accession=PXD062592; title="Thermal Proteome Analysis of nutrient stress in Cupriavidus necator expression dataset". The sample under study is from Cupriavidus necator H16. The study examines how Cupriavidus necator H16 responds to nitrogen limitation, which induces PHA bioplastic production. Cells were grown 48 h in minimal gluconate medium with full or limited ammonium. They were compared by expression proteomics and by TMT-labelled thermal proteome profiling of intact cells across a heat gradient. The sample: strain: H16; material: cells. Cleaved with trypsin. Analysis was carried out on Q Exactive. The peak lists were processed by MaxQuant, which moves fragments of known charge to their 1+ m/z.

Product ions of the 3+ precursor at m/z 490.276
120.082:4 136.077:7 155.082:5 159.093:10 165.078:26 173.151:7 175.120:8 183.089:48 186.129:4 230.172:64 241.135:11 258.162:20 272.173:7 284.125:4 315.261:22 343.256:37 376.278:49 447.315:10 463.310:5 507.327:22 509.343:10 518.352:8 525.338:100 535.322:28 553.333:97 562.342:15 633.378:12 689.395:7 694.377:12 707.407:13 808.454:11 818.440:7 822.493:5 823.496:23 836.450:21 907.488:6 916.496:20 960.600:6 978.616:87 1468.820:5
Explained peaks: 376.278 y1 +K[TMT6plex] | 447.315 y2 +A | 562.342 y3 +D | 155.082 b2-18 | 230.172 whole tag
Top hit: TAAPLRPAEDAK[TMT6plex] (fair)
Measured neutral mass: 1467.806 Da